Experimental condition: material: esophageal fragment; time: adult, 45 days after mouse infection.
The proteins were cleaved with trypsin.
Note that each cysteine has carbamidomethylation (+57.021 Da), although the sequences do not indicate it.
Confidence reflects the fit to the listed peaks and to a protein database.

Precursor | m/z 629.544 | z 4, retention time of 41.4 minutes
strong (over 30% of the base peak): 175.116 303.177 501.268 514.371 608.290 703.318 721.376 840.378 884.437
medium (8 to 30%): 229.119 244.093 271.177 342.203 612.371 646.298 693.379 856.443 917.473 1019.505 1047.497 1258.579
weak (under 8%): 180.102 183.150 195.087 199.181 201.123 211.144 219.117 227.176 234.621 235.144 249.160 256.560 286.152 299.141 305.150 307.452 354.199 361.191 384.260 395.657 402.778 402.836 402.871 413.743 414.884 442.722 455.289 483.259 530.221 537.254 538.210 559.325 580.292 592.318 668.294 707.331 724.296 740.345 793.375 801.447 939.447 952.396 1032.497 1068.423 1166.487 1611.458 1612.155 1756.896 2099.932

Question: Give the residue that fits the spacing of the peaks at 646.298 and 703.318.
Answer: The gap amounts to 57.020; the matching residue is glycine (G) at residue mass 57.021.

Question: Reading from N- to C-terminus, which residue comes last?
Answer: Arginine (R).

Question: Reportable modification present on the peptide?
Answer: The answer is no.

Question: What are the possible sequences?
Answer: HRNEALYYVDSGGNVHGPMDQR
Match confidence: near certain, 99%
Lower-ranked matches: none close

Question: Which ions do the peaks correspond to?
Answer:
175.116: y1
195.087: internal-HG
244.093: internal-NE
286.152: y2-NH3
303.177: y2
361.191: b6^2
442.722: b7^2
537.254: b4
580.292: a5
608.290: b5
646.298: y5
693.379: a6
703.318: y6
721.376: b6
793.375: y21^3
840.378: y7
856.443: a7
884.437: b7
939.447: y8
1019.505: a8
1047.497: b8

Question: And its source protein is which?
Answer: SH2 domain-containing protein (A0A5K4F5P4), residues 48 to 69; it is shared, with other genes numbering 2.

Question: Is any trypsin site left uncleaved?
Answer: 1, on the C-terminal side of R2.

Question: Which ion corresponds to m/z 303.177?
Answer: The peak at m/z 303.177 is the ion y2, which here means the last 2 residues (QR), charge 1+.

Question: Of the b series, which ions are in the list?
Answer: b4, b5, b6, b7 and b8.